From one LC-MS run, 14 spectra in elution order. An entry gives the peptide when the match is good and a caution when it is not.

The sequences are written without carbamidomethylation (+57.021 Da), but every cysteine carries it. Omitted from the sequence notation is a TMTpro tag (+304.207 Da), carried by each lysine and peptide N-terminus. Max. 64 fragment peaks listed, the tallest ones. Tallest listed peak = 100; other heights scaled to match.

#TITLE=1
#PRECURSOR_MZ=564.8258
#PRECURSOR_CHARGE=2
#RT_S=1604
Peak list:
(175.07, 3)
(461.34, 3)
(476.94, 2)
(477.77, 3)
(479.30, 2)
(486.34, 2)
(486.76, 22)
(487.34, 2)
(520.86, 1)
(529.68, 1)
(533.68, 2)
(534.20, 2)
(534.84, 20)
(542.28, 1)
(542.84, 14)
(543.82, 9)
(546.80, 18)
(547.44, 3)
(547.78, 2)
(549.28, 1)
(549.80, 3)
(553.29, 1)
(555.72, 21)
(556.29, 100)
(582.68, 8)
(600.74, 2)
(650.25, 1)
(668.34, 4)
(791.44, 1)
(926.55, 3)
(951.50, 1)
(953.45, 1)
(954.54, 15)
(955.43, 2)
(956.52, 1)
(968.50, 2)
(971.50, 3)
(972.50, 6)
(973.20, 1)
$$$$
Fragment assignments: no ion series assigned
Shortlist: no confident match
Precursor neutral mass: 1127.637 Da

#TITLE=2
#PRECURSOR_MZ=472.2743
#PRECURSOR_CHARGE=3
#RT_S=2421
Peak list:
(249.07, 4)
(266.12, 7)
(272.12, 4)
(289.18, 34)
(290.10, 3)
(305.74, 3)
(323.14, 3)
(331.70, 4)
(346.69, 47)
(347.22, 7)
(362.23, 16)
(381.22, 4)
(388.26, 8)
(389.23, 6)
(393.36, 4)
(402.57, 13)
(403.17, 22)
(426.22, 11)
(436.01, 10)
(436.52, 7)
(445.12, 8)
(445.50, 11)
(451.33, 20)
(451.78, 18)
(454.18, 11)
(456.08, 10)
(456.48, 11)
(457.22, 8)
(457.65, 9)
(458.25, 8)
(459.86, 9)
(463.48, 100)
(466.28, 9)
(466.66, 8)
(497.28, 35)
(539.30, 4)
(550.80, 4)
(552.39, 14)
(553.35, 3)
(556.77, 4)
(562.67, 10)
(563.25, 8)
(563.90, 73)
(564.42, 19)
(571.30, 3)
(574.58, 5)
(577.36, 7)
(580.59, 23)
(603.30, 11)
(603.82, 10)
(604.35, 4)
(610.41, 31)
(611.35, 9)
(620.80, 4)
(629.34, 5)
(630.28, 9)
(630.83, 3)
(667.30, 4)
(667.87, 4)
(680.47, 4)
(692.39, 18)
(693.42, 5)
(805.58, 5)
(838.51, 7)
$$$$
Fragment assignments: no ion series assigned
Shortlist: no reliable match
Precursor neutral mass: 1413.801 Da

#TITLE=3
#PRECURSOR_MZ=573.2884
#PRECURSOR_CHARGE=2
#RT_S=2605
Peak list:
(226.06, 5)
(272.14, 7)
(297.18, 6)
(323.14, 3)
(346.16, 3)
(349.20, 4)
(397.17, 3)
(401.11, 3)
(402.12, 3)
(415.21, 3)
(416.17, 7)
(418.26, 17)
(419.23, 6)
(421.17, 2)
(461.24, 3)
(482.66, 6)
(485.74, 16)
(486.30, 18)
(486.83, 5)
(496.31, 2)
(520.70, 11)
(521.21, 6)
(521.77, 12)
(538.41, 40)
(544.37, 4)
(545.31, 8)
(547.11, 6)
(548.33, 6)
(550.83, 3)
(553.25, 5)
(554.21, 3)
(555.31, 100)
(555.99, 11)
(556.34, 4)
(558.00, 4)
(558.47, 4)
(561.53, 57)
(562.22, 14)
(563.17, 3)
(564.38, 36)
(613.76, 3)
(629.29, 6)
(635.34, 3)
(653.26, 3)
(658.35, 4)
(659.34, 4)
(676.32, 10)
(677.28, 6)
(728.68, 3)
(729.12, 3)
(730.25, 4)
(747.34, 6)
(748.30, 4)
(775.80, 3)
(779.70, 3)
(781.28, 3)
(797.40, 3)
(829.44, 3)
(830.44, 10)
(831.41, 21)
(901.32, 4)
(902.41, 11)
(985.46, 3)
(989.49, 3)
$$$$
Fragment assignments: no ion series assigned
Shortlist: unassigned
Precursor neutral mass: 1144.562 Da

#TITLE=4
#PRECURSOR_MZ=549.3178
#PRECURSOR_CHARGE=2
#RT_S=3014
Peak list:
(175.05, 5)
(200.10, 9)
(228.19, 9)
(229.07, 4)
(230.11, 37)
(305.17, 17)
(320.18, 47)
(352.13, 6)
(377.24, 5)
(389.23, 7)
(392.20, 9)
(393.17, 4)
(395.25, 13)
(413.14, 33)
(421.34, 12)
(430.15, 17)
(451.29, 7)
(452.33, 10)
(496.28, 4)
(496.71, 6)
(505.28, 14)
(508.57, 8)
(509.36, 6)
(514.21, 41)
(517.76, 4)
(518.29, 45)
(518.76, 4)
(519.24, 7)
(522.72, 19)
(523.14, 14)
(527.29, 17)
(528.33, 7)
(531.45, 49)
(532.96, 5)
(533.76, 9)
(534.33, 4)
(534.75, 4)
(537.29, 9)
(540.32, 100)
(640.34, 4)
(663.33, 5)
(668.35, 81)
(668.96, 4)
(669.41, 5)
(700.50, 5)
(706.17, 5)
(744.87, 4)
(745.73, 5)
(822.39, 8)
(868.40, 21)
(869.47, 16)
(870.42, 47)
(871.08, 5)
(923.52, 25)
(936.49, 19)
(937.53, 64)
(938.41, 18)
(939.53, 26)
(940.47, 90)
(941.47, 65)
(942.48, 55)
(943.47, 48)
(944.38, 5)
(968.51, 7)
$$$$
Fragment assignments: 175.05 y1; 430.15 y4; 392.20 b1; 505.28 b2; 668.35 b3; 822.39 b5; 923.52 b6; 640.34 a3; 540.32 prec-H2O++
Shortlist:
1. SLYPGTR (confidence 0.45)
2. other (confidence 0.55)
Precursor neutral mass: 1096.621 Da

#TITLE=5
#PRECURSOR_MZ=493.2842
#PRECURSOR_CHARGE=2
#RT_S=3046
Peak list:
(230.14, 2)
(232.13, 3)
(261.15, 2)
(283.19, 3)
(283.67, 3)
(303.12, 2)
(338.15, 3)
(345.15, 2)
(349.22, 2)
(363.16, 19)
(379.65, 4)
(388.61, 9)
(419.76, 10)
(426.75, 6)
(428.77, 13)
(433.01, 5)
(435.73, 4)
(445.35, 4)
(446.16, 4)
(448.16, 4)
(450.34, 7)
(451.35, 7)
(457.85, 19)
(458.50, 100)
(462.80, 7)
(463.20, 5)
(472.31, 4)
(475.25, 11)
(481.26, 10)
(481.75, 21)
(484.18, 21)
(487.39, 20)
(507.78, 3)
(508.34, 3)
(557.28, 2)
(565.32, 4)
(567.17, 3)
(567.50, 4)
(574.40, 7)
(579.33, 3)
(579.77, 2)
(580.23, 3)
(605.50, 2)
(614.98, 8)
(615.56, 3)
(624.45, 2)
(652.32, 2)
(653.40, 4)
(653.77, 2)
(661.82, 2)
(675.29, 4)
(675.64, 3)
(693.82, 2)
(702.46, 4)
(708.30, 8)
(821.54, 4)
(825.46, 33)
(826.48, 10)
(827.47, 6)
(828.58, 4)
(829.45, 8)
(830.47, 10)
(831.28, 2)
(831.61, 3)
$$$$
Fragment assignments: no ion series assigned
Shortlist: not identified
Precursor neutral mass: 984.554 Da

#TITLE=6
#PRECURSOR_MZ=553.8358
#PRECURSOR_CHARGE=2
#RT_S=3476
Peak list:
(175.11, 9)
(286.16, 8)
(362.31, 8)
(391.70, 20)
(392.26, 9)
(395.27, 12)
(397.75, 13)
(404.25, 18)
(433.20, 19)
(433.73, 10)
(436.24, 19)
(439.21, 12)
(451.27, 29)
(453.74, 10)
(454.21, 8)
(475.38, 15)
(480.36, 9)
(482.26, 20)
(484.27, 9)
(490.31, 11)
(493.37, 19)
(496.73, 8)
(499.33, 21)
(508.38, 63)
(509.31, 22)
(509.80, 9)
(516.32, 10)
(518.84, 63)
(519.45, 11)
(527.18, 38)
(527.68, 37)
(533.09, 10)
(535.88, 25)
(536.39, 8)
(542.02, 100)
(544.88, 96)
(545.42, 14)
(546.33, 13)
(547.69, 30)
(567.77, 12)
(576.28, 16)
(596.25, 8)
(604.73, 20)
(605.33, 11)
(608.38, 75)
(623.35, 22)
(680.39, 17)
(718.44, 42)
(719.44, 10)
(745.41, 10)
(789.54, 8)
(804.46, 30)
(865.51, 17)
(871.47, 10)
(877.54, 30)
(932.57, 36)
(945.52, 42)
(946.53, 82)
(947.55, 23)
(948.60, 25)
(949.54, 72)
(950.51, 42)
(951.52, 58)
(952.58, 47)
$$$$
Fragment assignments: 175.11 y1; 499.33 y4; 745.41 y6; 362.31 b1; 509.31 b2; 608.38 b3; 804.46 b5; 932.57 b6; 286.16 y2-NH3; 482.26 y4-NH3; 544.88 prec-H2O++
Shortlist:
1. GFVPVQR (confidence 0.45)
2. other (confidence 0.55)
Precursor neutral mass: 1105.657 Da

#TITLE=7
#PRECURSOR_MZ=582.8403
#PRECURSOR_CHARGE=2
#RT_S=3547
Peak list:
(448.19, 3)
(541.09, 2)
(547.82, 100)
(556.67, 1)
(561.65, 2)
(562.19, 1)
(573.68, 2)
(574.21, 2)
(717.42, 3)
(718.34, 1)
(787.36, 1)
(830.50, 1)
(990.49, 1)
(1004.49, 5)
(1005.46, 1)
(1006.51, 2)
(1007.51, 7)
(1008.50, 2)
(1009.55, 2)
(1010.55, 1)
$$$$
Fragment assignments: 448.19 y3; 717.42 b4; 718.34 b4 13C
Shortlist:
1. LLADICR (confidence 0.50)
2. AIVEICR (confidence 0.10)
3. other (confidence 0.40)
Precursor neutral mass: 1163.666 Da

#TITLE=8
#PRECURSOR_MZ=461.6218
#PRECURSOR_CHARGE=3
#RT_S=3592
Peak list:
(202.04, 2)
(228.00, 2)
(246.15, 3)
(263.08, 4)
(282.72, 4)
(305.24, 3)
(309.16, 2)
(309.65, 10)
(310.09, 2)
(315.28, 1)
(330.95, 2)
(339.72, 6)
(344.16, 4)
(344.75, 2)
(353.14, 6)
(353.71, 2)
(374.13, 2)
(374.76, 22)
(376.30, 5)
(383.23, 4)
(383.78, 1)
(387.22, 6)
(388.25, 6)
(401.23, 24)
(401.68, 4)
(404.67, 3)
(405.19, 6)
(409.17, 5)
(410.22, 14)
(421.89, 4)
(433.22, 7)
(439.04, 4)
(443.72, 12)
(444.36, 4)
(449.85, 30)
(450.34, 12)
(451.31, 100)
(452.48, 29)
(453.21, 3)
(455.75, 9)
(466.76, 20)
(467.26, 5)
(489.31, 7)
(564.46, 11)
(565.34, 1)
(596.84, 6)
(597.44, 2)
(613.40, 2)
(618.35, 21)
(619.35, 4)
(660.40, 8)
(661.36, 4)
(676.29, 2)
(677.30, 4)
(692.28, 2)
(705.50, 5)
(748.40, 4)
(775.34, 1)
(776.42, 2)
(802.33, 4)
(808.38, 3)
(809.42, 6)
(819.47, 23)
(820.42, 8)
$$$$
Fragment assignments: 451.31 y1; 564.46 y2; 383.23 y4++; 376.30 b1; 489.31 b2; 618.35 b3; 309.65 b3++; 705.50 b4; 819.47 b5; 410.22 b5++; 466.76 b6++; 660.40 y3-H2O; 401.23 b5-H2O++; 455.75 prec-H2O+++; 452.48 y1 13C; 565.34 y2 13C; 619.35 b3 13C; 661.36 y3-H2O 13C; 820.42 b5 13C
Shortlist:
1. ALESNLK (confidence 0.90)
Molecular formula: C49[13C]14H109N11[15N]4O18; Precursor mass error: +0.7 ppm; Precursor neutral mass: 1381.844 Da

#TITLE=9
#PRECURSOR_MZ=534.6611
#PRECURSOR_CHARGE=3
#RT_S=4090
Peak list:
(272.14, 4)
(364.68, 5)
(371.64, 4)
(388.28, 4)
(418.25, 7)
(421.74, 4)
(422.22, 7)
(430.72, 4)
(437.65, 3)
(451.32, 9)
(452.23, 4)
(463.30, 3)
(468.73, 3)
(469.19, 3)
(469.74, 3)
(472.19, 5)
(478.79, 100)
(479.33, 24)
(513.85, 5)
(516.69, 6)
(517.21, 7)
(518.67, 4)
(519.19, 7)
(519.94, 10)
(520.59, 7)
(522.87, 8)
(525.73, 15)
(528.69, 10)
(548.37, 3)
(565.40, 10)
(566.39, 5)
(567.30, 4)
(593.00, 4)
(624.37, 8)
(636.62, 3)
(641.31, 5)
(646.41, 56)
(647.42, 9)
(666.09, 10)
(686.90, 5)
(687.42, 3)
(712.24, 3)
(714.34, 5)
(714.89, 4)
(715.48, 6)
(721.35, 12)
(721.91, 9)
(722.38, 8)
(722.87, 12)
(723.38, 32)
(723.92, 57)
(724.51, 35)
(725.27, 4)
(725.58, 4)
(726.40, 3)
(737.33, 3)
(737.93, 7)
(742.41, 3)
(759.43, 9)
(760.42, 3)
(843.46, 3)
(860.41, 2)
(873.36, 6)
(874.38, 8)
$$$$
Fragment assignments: no ion series assigned
Shortlist: no reliable match
Precursor neutral mass: 1600.961 Da

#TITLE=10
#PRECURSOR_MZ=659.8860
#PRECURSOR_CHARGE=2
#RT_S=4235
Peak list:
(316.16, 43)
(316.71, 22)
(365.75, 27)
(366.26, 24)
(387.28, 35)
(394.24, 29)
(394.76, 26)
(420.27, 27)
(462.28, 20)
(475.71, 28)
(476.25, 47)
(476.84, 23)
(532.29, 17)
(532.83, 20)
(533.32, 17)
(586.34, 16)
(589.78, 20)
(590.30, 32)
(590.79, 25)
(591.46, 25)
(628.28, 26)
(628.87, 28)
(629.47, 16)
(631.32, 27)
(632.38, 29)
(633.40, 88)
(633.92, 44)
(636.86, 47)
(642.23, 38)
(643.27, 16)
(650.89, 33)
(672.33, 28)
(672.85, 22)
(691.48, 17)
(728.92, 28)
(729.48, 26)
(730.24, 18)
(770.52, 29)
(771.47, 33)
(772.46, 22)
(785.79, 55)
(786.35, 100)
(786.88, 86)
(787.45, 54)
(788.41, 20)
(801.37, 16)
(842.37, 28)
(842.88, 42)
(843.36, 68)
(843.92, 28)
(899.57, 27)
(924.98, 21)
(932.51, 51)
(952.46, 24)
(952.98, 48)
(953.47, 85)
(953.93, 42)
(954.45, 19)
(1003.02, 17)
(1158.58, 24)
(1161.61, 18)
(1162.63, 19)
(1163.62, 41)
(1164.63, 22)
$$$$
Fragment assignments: no ion series assigned
Shortlist: no confident match
Precursor neutral mass: 1317.757 Da

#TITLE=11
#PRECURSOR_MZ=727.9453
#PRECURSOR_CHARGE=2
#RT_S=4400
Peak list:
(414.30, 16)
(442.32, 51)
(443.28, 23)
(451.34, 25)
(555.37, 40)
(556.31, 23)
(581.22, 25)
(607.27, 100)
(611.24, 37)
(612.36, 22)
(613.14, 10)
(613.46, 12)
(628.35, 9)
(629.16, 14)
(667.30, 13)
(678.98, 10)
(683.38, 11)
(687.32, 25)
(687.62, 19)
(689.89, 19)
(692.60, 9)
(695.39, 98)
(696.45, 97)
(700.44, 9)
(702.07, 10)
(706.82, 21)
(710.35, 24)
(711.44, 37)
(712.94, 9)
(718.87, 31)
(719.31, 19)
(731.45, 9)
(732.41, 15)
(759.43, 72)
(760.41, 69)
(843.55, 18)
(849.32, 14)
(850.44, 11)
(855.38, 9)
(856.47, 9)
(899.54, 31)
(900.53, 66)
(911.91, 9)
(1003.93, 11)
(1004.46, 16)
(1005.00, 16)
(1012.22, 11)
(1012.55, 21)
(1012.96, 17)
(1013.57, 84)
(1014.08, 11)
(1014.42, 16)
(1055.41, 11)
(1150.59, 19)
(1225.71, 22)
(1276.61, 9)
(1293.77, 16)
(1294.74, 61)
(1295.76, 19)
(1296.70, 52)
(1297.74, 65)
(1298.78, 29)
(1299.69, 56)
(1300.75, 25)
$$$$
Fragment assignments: no ion series assigned
Shortlist: unassigned
Precursor neutral mass: 1453.876 Da

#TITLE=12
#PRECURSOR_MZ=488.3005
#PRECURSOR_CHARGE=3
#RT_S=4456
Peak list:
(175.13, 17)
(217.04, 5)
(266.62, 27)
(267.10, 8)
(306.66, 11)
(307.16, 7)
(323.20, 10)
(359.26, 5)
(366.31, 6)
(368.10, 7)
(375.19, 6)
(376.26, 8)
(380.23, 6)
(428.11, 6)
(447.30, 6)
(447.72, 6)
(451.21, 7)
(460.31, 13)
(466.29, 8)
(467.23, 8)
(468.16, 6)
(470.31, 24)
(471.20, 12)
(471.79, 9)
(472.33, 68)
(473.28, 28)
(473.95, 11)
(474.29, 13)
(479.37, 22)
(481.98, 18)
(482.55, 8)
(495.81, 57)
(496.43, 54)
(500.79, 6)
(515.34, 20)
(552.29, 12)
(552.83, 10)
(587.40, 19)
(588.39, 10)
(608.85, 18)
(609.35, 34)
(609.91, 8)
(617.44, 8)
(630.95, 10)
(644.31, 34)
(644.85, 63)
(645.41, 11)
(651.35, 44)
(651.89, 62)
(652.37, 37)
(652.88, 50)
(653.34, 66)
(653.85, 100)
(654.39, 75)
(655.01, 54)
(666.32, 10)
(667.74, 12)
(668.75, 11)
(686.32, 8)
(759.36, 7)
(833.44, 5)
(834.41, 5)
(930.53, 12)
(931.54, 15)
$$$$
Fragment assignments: no ion series assigned
Shortlist: not identified
Precursor neutral mass: 1461.880 Da

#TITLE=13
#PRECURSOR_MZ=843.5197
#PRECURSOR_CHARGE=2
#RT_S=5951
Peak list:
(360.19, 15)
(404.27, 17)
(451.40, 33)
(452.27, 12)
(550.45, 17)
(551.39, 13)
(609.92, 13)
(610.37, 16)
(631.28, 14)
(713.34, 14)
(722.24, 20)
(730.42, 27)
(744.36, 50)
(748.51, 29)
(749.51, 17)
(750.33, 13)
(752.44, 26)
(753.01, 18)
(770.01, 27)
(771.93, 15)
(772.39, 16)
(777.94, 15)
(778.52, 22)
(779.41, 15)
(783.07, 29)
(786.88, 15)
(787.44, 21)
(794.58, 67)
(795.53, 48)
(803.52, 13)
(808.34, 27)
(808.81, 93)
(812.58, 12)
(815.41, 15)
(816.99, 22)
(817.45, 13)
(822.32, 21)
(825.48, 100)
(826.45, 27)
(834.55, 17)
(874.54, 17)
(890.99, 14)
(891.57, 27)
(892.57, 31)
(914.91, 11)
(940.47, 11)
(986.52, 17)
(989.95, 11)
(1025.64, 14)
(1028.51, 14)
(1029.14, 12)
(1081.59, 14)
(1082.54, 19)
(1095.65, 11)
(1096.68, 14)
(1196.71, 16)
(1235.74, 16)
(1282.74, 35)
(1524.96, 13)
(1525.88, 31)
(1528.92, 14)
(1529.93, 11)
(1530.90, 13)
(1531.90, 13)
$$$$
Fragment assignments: no ion series assigned
Shortlist: unassigned
Precursor neutral mass: 1685.025 Da

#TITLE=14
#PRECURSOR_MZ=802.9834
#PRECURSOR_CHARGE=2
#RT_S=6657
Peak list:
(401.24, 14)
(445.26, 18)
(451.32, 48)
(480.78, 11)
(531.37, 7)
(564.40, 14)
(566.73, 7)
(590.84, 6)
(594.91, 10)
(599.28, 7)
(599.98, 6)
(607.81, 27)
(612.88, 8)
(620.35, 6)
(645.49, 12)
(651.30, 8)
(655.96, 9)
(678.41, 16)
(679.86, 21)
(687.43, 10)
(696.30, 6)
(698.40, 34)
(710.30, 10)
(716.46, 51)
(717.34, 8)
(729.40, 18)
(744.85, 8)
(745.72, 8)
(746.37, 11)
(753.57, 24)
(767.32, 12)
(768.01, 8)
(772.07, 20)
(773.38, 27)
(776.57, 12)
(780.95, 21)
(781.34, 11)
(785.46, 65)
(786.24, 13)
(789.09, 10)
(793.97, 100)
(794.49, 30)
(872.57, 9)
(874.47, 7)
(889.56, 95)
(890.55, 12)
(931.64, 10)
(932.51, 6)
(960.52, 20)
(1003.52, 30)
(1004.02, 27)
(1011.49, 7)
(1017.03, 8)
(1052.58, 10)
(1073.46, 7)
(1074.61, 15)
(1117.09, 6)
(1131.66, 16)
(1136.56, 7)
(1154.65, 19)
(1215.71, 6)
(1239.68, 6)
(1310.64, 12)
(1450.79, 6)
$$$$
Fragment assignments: no ion series assigned
Shortlist: unknown
Precursor neutral mass: 1603.952 Da

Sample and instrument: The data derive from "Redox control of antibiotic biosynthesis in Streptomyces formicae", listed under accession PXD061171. Origin (species): Streptomyces formicae. Protease for the digest: trypsin. Instrument used: Orbitrap Eclipse. Fragmentation used: CID. Low-resolution MS/MS; allow 0.5 m/z on fragment masses.